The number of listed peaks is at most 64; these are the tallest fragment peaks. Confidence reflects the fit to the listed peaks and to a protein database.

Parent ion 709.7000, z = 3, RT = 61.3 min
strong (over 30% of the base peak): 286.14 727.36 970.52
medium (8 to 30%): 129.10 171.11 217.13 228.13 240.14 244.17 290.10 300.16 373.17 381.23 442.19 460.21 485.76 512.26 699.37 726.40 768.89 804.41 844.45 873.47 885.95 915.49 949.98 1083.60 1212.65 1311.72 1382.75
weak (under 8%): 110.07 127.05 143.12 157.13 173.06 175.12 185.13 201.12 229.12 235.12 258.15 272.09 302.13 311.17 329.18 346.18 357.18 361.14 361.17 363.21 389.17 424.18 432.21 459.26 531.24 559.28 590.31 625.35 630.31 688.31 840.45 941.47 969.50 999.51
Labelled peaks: 970.52 -> y8; 286.14 -> b3; 727.36 -> PFTLMH internal; 1212.65 -> y10; 1083.60 -> y9; 244.17 -> y2; 1311.72 -> y11; 726.40 -> y6; 485.76 -> y8^2; 381.23 -> y3; 290.10 -> SSD internal; 1382.75 -> y12; 129.10 -> y1-18; 300.16 -> DLA internal; 171.11 -> VA internal; 873.47 -> y7; 373.17 -> SDVA internal; 512.26 -> y4; 357.18 -> b4; 389.17 -> SSDV internal; 229.12 -> DL internal; 361.14 -> ASSD internal; 625.35 -> y5; 201.12 -> DL-28 internal; 185.13 -> LA internal; 272.09 -> SSD-18 internal; 302.13 -> SDV internal; 143.12 -> VA-28 internal; 258.15 -> a3; 157.13 -> LA-28 internal; 590.31 -> PFTLM internal; 329.18 -> a4; 363.21 -> y3-18; 531.24 -> b6; 459.26 -> LPFT internal; 173.06 -> b2; 110.07 -> immonium H; 346.18 -> PFT internal; 235.12 -> HP internal
Peptide call: GDLASSDVAVELPFTLMHPK - near certain
Modified residues: none
Elemental formula: C95H151N23O30S
Mass error: +3.0 ppm
Protein match: Beta-arrestin-1 (ARRB1, P49407)
Measured neutral mass: 2126.078 Da

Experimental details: The sample analysed here came from Homo sapiens. MS/MS fragmentation: HCD.